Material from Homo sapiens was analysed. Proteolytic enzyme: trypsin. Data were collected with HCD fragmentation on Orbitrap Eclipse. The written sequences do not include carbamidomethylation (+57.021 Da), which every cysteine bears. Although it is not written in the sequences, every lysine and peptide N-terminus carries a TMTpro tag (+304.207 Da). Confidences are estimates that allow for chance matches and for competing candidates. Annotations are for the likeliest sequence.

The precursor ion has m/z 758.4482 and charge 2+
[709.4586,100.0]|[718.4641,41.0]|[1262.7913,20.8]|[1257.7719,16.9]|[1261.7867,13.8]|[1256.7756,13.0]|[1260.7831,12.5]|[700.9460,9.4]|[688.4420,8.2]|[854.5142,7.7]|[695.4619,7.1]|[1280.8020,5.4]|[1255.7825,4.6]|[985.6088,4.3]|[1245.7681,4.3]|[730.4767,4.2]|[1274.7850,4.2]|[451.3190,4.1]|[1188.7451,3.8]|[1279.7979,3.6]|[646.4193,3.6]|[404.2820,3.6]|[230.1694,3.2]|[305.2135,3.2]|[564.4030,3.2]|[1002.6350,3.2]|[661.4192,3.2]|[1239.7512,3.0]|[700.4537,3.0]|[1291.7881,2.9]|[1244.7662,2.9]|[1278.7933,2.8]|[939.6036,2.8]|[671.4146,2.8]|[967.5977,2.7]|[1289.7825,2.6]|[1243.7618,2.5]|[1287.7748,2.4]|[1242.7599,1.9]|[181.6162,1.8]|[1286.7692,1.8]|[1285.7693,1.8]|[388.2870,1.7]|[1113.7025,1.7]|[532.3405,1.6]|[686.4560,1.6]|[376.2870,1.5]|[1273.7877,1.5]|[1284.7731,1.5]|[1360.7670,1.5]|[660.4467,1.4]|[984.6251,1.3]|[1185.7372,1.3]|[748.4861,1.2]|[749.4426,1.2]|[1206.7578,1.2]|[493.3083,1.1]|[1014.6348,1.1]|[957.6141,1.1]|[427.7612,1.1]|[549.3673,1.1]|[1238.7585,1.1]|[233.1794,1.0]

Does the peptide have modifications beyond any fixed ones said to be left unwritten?
Yes, the peptide carries phosphorylation on S5.

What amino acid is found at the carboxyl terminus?
K, lysine.

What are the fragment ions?
451.3190 → y1
564.4030 → y2
404.2820 → b1
532.3405 → b2
688.4420 → b3
730.4767 → y4-H3PO4
1014.6348 → y6-H3PO4
671.4146 → b3-NH3
854.5142 → b5-H3PO4
427.7612 → b5-H3PO4^2
967.5977 → b6-H3PO4
376.2870 → a1
660.4467 → a3
709.4586 → prec-H3PO4^2
749.4426 → prec-H2O^2
305.2135 → cleaved tag

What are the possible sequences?
VQRPS(+79.97)LK
Conf.: 99%

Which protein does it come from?
Protein AHNAK2 (AHNAK2, Q8IVF2), residues 761 to 767 (other genes whose proteins hold it: 1).

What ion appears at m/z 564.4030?
m/z 564.4030 is identified as y2, representing the last 2 residues (LK), charge 1+.

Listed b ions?
b1, b2 and b3.